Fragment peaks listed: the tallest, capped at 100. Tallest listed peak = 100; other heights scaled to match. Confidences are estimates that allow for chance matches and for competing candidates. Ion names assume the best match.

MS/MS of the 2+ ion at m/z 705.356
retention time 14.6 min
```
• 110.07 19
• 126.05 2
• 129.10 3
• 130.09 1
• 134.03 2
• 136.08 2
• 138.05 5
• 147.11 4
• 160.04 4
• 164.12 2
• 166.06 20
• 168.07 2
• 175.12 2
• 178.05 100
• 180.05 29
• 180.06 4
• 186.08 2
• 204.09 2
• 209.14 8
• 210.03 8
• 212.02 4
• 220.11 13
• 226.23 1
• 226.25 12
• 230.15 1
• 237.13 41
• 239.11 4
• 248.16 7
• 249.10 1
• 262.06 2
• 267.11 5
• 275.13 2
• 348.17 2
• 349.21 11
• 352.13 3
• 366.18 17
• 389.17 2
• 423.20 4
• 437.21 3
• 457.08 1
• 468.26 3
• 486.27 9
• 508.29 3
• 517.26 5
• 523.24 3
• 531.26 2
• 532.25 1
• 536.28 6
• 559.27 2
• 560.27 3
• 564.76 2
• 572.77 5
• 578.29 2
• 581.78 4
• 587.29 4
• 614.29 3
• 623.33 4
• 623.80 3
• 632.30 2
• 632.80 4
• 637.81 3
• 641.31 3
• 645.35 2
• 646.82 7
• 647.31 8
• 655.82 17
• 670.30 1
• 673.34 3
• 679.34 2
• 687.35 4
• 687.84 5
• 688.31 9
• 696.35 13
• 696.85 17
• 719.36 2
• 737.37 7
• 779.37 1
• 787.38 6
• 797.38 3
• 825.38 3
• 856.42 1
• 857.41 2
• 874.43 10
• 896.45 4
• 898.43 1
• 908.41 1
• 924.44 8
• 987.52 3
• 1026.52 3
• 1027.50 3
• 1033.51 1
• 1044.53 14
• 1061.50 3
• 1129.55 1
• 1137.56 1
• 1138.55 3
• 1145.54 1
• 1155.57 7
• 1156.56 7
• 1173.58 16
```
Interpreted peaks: y1 +K at 147.11, y2 +T at 248.16, y3 +T at 349.21, y4 +H at 486.27, y5 +H at 623.33, y6 +N at 737.37, y7 +H at 874.43, y8 +L at 987.52, y9 +G at 1044.53, y10 +E at 1173.58, y10++ at 587.29, y11++ +H at 655.82, b2 +VH at 237.13, b3 +E at 366.18, b4 +G at 423.20, b5 +L at 536.28, b6 +H at 673.34, b7 +N at 787.38, b8 +H at 924.44, b9 +H at 1061.50, b9++ at 531.26, b10++ +T at 581.78, b11++ +T at 632.30, y1-H2O at 129.10, y1-NH3 at 130.09, y2-H2O at 230.15, y4-H2O at 468.26, y6-H2O at 719.36, y7-H2O at 856.42, y7-NH3 at 857.41, y9-H2O at 1026.52, y9-NH3 at 1027.50, y10-H2O at 1155.57, y10-H2O++ at 578.29, y11-H2O++ at 646.82, y11-NH3++ at 647.31, b3-H2O at 348.17, b10-H2O++ at 572.77, a2 at 209.14, a5 at 508.29, a6 at 645.35, a8 at 896.45, a9 at 1033.51, prec-H2O++ at 696.35, prec-NH3++ at 696.85, HT internal at 239.11, HE-H2O internal at 249.10, HE internal at 267.11, HH internal at 275.13, HNH internal at 389.17, HEGL internal at 437.21, imm(H) at 110.07, y10-H2O M+1 at 1156.56
Plausible peptides:
1. VHEGLHNHHTTK	99%
Monoisotopic mass: 1408.6960 Da | Bond coverage: 11 of 11 | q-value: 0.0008 | Measured neutral mass: 1408.697 Da

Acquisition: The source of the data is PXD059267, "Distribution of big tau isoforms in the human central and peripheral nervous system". The specimen is from Homo sapiens. Tissue homogenates; tau immunoprecipitated with antibody cocktail, reduced/alkylated, on-bead trypsin digestion, HLB desalting; nanoLC C18 (HSS T3) 55 min gradient on Orbitrap Exploris 480, positive mode DDA with HCD. Cleaved with trypsin. MS instrument: Orbitrap Exploris 480 | fragmentation: HCD.